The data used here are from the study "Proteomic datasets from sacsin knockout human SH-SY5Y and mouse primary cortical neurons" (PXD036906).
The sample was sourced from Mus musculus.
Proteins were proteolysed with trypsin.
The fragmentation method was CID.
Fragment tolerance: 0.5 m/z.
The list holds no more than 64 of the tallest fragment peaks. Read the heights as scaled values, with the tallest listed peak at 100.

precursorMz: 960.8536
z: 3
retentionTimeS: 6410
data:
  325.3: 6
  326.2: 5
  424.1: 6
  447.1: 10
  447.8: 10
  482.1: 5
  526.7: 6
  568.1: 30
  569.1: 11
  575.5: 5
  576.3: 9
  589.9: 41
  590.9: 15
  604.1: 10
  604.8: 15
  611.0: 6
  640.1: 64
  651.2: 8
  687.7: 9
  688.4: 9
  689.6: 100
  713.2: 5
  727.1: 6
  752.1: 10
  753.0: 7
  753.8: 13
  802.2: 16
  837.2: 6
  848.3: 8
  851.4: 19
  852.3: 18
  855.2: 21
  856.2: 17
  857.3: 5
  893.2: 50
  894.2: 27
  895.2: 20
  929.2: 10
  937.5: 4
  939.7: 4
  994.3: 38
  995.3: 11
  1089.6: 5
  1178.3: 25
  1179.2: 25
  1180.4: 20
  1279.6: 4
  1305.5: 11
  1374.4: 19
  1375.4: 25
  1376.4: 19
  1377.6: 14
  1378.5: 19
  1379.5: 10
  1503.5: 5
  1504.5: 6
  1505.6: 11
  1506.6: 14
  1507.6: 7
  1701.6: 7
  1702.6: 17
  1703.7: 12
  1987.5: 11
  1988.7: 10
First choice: [TMT6plex]-AVQ[Deamidated]GGAAAPVVGAVQPVPGMPPMPQAPR
Conf.: 55%
Competing matches: [TMT6plex]-AVQGGAAAPVVGAVQ[Deamidated]PVPGMPPMPQAPR (confidence 5%)
The site of the modification is ambiguous.
Measured neutral mass: 2879.539 Da
Explained peaks, assuming the first:
mz,ion
447.1,y8++
526.7,b10++
568.1,y5+
576.3,b11++
589.9,y11++
604.8,b12++
640.1,b13++
687.7,y13++
689.6,b14++
752.1,y14++
753.8,b15++
802.2,b16++
837.2,y16++
893.2,y8+
894.2,y8+ isotope
929.2,b19++
994.3,b20++
1178.3,y11+
1279.6,b13+
1305.5,b26++
1374.4,y13+
1378.5,b14+
1379.5,b14+ isotope
1506.6,b15+
1507.6,b15+ isotope
1702.6,b17+
1703.7,b17+ isotope